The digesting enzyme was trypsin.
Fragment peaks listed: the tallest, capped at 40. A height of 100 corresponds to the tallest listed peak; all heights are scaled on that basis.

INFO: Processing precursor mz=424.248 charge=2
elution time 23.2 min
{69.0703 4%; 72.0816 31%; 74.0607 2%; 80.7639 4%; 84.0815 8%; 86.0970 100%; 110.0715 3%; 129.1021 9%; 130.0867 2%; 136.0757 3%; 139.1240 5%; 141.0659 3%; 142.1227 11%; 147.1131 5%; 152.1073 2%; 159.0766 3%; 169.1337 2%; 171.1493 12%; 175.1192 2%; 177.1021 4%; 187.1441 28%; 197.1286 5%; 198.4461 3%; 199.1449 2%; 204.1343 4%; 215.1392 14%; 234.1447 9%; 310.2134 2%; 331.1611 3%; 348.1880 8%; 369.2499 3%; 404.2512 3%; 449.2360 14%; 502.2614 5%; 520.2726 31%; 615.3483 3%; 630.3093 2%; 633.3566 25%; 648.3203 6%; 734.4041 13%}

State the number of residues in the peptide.
The peptide is 8 residues long.

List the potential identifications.
#1 ITIATNSK (confidence 0.99)

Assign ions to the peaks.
{"y1": 147.1131, "y2": 234.1447, "y3": 348.1880, "y4": 449.2360, "y5": 520.2726, "y6": 633.3566, "y7": 734.4041, "b2": 215.1392, "y1-18": 129.1021, "y1-17": 130.0867, "y3-17": 331.1611, "y5-18": 502.2614, "y6-18": 615.3483, "b2-18": 197.1286, "b3-18": 310.2134, "a2": 187.1441, "imm. T": 74.0607, "imm. K-17": 84.0815, "imm. L/I": 86.0970}